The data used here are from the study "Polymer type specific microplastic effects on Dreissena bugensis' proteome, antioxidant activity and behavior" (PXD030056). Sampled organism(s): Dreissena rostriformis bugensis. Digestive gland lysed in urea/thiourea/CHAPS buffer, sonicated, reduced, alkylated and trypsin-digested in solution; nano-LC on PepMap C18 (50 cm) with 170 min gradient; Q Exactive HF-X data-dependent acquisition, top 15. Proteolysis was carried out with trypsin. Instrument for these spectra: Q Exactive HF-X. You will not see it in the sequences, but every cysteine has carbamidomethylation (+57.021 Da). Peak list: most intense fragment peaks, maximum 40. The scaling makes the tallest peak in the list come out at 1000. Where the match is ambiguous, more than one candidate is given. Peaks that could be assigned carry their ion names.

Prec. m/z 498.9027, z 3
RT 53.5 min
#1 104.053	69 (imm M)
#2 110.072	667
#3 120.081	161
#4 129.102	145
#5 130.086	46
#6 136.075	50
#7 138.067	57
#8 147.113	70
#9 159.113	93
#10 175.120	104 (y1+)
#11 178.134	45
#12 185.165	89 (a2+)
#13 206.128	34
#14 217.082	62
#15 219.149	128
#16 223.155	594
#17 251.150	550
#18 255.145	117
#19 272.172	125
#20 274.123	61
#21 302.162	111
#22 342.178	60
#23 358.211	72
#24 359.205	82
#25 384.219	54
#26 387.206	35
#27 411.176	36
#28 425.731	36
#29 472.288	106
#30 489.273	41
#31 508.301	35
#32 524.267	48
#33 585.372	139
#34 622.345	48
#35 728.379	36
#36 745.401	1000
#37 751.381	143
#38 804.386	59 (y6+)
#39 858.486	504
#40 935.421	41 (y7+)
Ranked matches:
  VISEMMNEEEKR [tentative, 50%]
Measured neutral mass: 1493.686 Da